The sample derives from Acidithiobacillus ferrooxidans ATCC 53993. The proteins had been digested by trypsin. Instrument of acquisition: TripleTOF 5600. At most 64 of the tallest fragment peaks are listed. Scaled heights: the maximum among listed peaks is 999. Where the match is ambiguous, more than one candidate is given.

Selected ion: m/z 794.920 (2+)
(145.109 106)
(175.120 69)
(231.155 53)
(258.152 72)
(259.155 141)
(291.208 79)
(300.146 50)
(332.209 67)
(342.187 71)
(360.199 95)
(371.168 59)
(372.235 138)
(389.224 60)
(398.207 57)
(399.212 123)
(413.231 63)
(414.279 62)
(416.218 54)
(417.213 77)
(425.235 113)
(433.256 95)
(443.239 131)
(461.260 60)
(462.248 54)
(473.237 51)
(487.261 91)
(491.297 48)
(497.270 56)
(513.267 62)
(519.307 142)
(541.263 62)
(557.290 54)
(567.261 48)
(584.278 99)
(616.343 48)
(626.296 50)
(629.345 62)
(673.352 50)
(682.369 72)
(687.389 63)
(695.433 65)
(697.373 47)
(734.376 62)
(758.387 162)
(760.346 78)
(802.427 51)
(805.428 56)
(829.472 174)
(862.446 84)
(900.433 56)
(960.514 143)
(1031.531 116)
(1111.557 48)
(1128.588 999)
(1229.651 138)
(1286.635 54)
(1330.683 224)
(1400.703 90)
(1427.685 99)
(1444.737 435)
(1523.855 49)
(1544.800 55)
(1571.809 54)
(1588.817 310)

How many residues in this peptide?
14 residues.

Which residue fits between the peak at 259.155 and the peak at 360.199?
With a residue mass of 101.048, threonine (T) matches the gap of 101.044.

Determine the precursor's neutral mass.
Subtract 1.00728 from the m/z and multiply the result by 2: 1587.825 Da.

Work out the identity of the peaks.
175.120 (y1), 687.389 (y6), 829.472 (y8), 960.514 (y9), 1031.531 (y10), 1128.588 (y11), 1229.651 (y12), 1330.683 (y13), 259.155 (b1), 360.199 (b2), 629.345 (b5), 1111.557 (y11-NH3), 342.187 (b2-H2O), 443.239 (b3-H2O), 541.263 (b4-NH3), 231.155 (a1), 332.209 (a2), 433.256 (a3), 145.109 (tag ion)

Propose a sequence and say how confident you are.
(+144.10)-NTTPAMAAAALWAR
Probability: 99%

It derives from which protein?
mannose-1-phosphate guanylyltransferase (DN052_11070, A0A2W1K2H7), residues 94 to 107.